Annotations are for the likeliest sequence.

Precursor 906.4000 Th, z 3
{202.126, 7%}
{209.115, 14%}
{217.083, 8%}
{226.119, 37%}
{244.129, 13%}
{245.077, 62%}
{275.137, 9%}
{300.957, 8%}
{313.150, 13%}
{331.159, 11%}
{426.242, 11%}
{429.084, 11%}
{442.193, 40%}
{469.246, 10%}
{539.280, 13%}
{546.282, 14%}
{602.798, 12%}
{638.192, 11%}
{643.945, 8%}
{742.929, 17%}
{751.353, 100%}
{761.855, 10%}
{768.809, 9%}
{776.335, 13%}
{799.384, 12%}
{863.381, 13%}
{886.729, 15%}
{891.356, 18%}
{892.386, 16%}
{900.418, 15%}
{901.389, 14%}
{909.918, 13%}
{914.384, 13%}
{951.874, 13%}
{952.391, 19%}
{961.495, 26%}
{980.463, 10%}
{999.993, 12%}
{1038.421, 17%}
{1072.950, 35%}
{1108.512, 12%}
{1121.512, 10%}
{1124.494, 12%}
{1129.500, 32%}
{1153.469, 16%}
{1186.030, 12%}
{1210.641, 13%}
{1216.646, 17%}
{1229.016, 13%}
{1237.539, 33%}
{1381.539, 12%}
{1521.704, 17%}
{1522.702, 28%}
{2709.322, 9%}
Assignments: 226.119 b2-H2O | 244.129 b2 | 313.150 b3-H2O | 331.159 b3 | 442.193 b4-H2O | 546.282 y4 | 776.335 y6 | 891.356 y7 | 951.874 y15^2 | 1038.421 y8 | 1072.950 y17^2 | 1129.500 y18^2 | 1153.469 y9 | 1229.016 y20-NH3^2 | 1237.539 y20^2 | 1381.539 y11
Suggested sequence: (+43.01)-SLSEINKPNFYNNDFDDDFSHR (prob. 99%)
Chemical formula: C118H165N33O42
Calculated monoisotopic mass: 2716.1790 Da
Precursor mass error: -0.3 ppm
Share of listed intensity explained: 34%
Bond coverage: 11 of 21
From protein: Deoxynucleotidyltransferase terminal-interacting protein 2 (DNTTIP2, Q5QJE6)
Protein's organism: Homo sapiens
Observed mass: 2716.178 Da
Order taken from the database: S1-L2, N6-K7, P8-Y11, F19-R22

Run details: Sample origin: Homo sapiens. Proteins were digested with trypsin. How were the ions fragmented? By HCD.